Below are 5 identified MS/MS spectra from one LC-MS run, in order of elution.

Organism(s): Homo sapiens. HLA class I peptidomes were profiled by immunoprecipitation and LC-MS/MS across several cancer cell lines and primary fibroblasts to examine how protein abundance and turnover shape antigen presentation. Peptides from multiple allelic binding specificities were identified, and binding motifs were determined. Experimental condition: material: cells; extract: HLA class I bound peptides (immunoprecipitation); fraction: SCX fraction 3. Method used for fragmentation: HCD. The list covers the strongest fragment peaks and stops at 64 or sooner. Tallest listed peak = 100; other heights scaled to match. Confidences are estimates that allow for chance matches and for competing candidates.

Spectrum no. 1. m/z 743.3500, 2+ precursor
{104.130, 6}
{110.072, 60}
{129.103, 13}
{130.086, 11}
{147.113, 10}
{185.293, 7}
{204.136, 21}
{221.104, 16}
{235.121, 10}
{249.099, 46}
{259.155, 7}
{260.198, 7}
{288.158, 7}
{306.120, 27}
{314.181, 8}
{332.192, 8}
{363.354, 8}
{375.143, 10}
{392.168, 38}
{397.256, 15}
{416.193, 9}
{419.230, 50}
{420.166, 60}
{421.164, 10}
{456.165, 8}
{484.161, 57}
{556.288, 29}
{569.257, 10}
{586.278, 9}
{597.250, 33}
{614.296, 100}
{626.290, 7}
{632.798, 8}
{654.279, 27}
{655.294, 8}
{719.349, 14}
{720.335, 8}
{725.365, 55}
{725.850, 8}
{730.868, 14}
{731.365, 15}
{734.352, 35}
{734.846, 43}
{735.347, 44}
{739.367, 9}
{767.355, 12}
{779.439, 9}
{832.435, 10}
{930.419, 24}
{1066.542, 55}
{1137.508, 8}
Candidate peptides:
1) (pyro)-QHGNPHLYHSQGK (prob. 99%)
Precursor error: -3.7 ppm
Cleavages seen: 10 of 12
Protein match: Ubiquitin carboxyl-terminal hydrolase 53 (USP53, Q70EK8)
Ion assignments:
{104.130, 6} = none
{110.072, 60} = immonium H
{129.103, 13} = y1-H2O
{130.086, 11} = y1-NH3
{147.113, 10} = y1
{185.293, 7} = none
{204.136, 21} = y2
{221.104, 16} = a2
{235.121, 10} = internal PH
{249.099, 46} = b2
{259.155, 7} = none
{260.198, 7} = none
{288.158, 7} = none
{306.120, 27} = b3
{314.181, 8} = y3-H2O
{332.192, 8} = y3
{363.354, 8} = none
{375.143, 10} = none
{392.168, 38} = a4
{397.256, 15} = none
{416.193, 9} = none
{419.230, 50} = y4
{420.166, 60} = b4
{421.164, 10} = none
{456.165, 8} = none
{484.161, 57} = none
{556.288, 29} = y5
{569.257, 10} = b10-NH3^2+
{586.278, 9} = none
{597.250, 33} = none
{614.296, 100} = none
{626.290, 7} = none
{632.798, 8} = none
{654.279, 27} = b6
{655.294, 8} = none
{719.349, 14} = y6
{720.335, 8} = none
{725.365, 55} = none
{725.850, 8} = none
{730.868, 14} = none
{731.365, 15} = none
{734.352, 35} = parent-H2O^2+
{734.846, 43} = parent-NH3^2+
{735.347, 44} = parent-NH3^2+ isotope
{739.367, 9} = a7
{767.355, 12} = b7
{779.439, 9} = none
{832.435, 10} = y7
{930.419, 24} = b8
{1066.542, 55} = y9
{1137.508, 8} = b10-NH3

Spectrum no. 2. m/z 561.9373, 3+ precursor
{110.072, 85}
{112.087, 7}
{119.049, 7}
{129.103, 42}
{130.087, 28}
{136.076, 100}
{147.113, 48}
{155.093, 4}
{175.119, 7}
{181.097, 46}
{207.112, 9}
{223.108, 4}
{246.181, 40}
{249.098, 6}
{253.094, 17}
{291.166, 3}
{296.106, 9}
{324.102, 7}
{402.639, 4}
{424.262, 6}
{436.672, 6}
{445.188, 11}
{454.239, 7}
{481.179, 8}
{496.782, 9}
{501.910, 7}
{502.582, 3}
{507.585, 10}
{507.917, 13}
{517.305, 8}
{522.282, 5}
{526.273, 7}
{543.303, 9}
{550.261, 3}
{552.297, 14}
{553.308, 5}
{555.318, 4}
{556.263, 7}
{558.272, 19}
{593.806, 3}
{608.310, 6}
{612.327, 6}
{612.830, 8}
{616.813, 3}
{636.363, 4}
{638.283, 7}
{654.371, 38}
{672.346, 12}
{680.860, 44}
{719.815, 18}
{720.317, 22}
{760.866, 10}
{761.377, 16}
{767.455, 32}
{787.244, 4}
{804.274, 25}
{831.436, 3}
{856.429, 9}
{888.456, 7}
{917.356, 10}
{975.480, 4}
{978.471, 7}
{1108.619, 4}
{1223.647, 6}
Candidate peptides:
1) YC(cam)HDNNIIHRDVK (prob. 99%)
Precursor error: -2.8 ppm
Cleavages seen: 10 of 12
Protein match: Peripheral plasma membrane protein CASK (CASK, O14936)
Ion assignments:
{110.072, 85} = immonium H
{112.087, 7} = immonium R-NH3
{119.049, 7} = none
{129.103, 42} = y1-H2O
{130.087, 28} = y1-NH3
{136.076, 100} = immonium Y
{147.113, 48} = y1
{155.093, 4} = none
{175.119, 7} = none
{181.097, 46} = none
{207.112, 9} = none
{223.108, 4} = none
{246.181, 40} = y2
{249.098, 6} = none
{253.094, 17} = internal HD
{291.166, 3} = none
{296.106, 9} = a2
{324.102, 7} = b2
{402.639, 4} = b6^2+
{424.262, 6} = none
{436.672, 6} = none
{445.188, 11} = none
{454.239, 7} = y11^3+
{481.179, 8} = internal HDNN
{496.782, 9} = none
{501.910, 7} = none
{502.582, 3} = none
{507.585, 10} = y12^3+
{507.917, 13} = y12^3+ isotope
{517.305, 8} = y4
{522.282, 5} = none
{526.273, 7} = none
{543.303, 9} = none
{550.261, 3} = none
{552.297, 14} = none
{553.308, 5} = none
{555.318, 4} = none
{556.263, 7} = parent-NH3^3+
{558.272, 19} = none
{593.806, 3} = none
{608.310, 6} = none
{612.327, 6} = y10^2+
{612.830, 8} = y10^2+ isotope
{616.813, 3} = none
{636.363, 4} = y5-H2O
{638.283, 7} = none
{654.371, 38} = y5
{672.346, 12} = y11-NH3^2+
{680.860, 44} = y11^2+
{719.815, 18} = b11^2+
{720.317, 22} = b11^2+ isotope
{760.866, 10} = y12^2+
{761.377, 16} = none
{767.455, 32} = y6
{787.244, 4} = b6-NH3
{804.274, 25} = b6
{831.436, 3} = none
{856.429, 9} = none
{888.456, 7} = none
{917.356, 10} = b7
{975.480, 4} = none
{978.471, 7} = none
{1108.619, 4} = y9
{1223.647, 6} = y10

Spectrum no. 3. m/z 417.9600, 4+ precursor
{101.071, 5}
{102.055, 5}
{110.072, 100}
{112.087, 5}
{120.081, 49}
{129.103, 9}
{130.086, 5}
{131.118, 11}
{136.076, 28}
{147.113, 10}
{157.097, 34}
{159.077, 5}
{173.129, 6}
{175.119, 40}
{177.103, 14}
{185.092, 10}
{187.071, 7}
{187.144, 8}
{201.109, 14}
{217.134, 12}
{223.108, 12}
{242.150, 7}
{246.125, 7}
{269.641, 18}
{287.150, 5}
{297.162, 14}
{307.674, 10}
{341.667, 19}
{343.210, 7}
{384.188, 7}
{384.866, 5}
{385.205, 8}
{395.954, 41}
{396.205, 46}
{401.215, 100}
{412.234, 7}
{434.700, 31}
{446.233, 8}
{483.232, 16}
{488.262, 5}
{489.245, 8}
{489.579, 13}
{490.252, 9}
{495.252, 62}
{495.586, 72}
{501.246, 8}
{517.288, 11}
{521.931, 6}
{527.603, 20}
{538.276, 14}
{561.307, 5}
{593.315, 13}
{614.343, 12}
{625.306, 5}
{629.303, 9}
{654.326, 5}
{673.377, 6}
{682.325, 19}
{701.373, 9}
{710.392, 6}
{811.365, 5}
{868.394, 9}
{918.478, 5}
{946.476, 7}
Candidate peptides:
1) SPFRVNVGEGSHPER isolated at M+1 (prob. 85%)
Cleavages seen: 12 of 14
Protein match: Filamin-C (FLNC, Q14315)
Ion assignments:
{101.071, 5} = none
{102.055, 5} = immonium E
{110.072, 100} = immonium H
{112.087, 5} = immonium R-NH3
{120.081, 49} = immonium F
{129.103, 9} = none
{130.086, 5} = none
{131.118, 11} = none
{136.076, 28} = none
{147.113, 10} = none
{157.097, 34} = a2
{159.077, 5} = internal GE-CO
{173.129, 6} = none
{175.119, 40} = y1
{177.103, 14} = none
{185.092, 10} = b2
{187.071, 7} = internal GE
{187.144, 8} = none
{201.109, 14} = y3^2+
{217.134, 12} = none
{223.108, 12} = none
{242.150, 7} = none
{246.125, 7} = none
{269.641, 18} = y4^2+
{287.150, 5} = none
{297.162, 14} = none
{307.674, 10} = none
{341.667, 19} = y6^2+
{343.210, 7} = none
{384.188, 7} = y3-NH3
{384.866, 5} = none
{385.205, 8} = none
{395.954, 41} = y14^4+
{396.205, 46} = y14^4+ isotope
{401.215, 100} = y3
{412.234, 7} = none
{434.700, 31} = y8^2+
{446.233, 8} = y12^3+
{483.232, 16} = none
{488.262, 5} = b4
{489.245, 8} = none
{489.579, 13} = none
{490.252, 9} = none
{495.252, 62} = y13^3+
{495.586, 72} = y13^3+ isotope
{501.246, 8} = none
{517.288, 11} = internal FRVN
{521.931, 6} = none
{527.603, 20} = y14^3+
{538.276, 14} = y4
{561.307, 5} = none
{593.315, 13} = none
{614.343, 12} = internal PFRVN
{625.306, 5} = y5
{629.303, 9} = none
{654.326, 5} = none
{673.377, 6} = a6
{682.325, 19} = y6
{701.373, 9} = b6
{710.392, 6} = none
{811.365, 5} = y7
{868.394, 9} = y8
{918.478, 5} = none
{946.476, 7} = none

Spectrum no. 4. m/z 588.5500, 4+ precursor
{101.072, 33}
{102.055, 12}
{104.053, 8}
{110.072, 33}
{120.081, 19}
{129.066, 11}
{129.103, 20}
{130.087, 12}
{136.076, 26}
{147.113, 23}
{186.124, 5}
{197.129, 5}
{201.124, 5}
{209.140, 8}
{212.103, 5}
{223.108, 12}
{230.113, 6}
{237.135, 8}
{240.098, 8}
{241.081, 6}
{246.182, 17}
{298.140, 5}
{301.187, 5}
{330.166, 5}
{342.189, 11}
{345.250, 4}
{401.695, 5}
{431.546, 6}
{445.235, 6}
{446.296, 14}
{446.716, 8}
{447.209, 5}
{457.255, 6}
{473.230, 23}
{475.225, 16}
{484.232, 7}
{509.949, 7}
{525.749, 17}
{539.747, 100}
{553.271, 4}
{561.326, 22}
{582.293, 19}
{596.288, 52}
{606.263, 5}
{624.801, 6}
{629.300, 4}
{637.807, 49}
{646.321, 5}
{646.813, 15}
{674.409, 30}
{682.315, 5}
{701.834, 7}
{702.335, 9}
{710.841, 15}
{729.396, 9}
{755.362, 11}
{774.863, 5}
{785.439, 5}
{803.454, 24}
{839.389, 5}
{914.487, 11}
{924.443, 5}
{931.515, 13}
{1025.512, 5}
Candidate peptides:
1) RGAGMPGQHGQ(deam)ITQQELDTVVK (prob. 98%)
Precursor error: +0.4 ppm
Cleavages seen: 16 of 21
Protein match: Protein ERGIC-53 (LMAN1, P49257)
Ion assignments:
{101.072, 33} = immonium Q
{102.055, 12} = immonium E
{104.053, 8} = immonium M
{110.072, 33} = immonium H
{120.081, 19} = none
{129.066, 11} = internal GA
{129.103, 20} = y1-H2O
{130.087, 12} = y1-NH3
{136.076, 26} = none
{147.113, 23} = y1
{186.124, 5} = none
{197.129, 5} = none
{201.124, 5} = internal TV
{209.140, 8} = none
{212.103, 5} = internal TQ-H2O
{223.108, 12} = none
{230.113, 6} = internal TQ
{237.135, 8} = none
{240.098, 8} = none
{241.081, 6} = none
{246.182, 17} = y2
{298.140, 5} = none
{301.187, 5} = none
{330.166, 5} = internal LDT
{342.189, 11} = b4
{345.250, 4} = y3
{401.695, 5} = none
{431.546, 6} = b13^3+
{445.235, 6} = a5
{446.296, 14} = y4
{446.716, 8} = b9^2+
{447.209, 5} = none
{457.255, 6} = y8-H2O^2+
{473.230, 23} = b5
{475.225, 16} = b10^2+
{484.232, 7} = none
{509.949, 7} = none
{525.749, 17} = none
{539.747, 100} = b11^2+
{553.271, 4} = none
{561.326, 22} = y5
{582.293, 19} = none
{596.288, 52} = b12^2+
{606.263, 5} = internal PGQHGQ(deam)
{624.801, 6} = none
{629.300, 4} = none
{637.807, 49} = b13-H2O^2+
{646.321, 5} = none
{646.813, 15} = b13^2+
{674.409, 30} = y6
{682.315, 5} = none
{701.834, 7} = b14-H2O^2+
{702.335, 9} = b14-NH3^2+
{710.841, 15} = b14^2+
{729.396, 9} = none
{755.362, 11} = b8
{774.863, 5} = none
{785.439, 5} = y7-H2O
{803.454, 24} = y7
{839.389, 5} = b16^2+
{914.487, 11} = y8-NH3
{924.443, 5} = none
{931.515, 13} = y8
{1025.512, 5} = none

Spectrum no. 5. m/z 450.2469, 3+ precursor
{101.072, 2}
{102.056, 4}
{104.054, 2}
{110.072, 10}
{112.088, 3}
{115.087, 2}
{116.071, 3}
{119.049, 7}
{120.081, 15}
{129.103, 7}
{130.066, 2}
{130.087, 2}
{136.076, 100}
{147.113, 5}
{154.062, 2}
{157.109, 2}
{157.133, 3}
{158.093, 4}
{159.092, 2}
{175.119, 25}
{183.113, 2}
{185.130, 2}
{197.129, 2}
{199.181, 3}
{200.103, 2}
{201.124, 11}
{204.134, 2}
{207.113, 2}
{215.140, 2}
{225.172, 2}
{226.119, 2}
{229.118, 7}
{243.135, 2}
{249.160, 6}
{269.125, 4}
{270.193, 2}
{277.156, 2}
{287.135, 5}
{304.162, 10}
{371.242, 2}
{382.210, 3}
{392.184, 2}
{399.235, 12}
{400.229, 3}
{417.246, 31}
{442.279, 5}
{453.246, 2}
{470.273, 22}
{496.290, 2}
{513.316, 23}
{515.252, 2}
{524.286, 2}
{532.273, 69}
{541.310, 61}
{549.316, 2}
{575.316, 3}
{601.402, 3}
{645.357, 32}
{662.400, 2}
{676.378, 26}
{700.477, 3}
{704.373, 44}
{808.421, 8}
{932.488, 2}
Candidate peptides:
1) RLEAAYLDLQ(deam)R (prob. 99%)
Precursor error: +3.1 ppm
Cleavages seen: 9 of 10
Protein match: Tubulin-specific chaperone A (TBCA, O75347)
Ion assignments:
{101.072, 2} = none
{102.056, 4} = immonium E
{104.054, 2} = none
{110.072, 10} = none
{112.088, 3} = immonium R-NH3
{115.087, 2} = none
{116.071, 3} = none
{119.049, 7} = none
{120.081, 15} = none
{129.103, 7} = none
{130.066, 2} = none
{130.087, 2} = none
{136.076, 100} = immonium Y
{147.113, 5} = none
{154.062, 2} = none
{157.109, 2} = y1-H2O
{157.133, 3} = none
{158.093, 4} = y1-NH3
{159.092, 2} = none
{175.119, 25} = y1
{183.113, 2} = none
{185.130, 2} = none
{197.129, 2} = none
{199.181, 3} = none
{200.103, 2} = none
{201.124, 11} = internal LD-CO
{204.134, 2} = none
{207.113, 2} = none
{215.140, 2} = internal LE-CO
{225.172, 2} = none
{226.119, 2} = none
{229.118, 7} = internal LD
{243.135, 2} = internal LE
{249.160, 6} = internal YL-CO
{269.125, 4} = none
{270.193, 2} = b2
{277.156, 2} = internal YL
{287.135, 5} = y2-NH3
{304.162, 10} = y2
{371.242, 2} = a3
{382.210, 3} = b3-NH3
{392.184, 2} = internal YLD
{399.235, 12} = b3
{400.229, 3} = b7-H2O^2+
{417.246, 31} = y3
{442.279, 5} = a4
{453.246, 2} = b4-NH3
{470.273, 22} = b4
{496.290, 2} = none
{513.316, 23} = a5
{515.252, 2} = y4-NH3
{524.286, 2} = b5-NH3
{532.273, 69} = y4
{541.310, 61} = b5
{549.316, 2} = none
{575.316, 3} = none
{601.402, 3} = none
{645.357, 32} = y5
{662.400, 2} = none
{676.378, 26} = a6
{700.477, 3} = none
{704.373, 44} = b6
{808.421, 8} = y6
{932.488, 2} = b8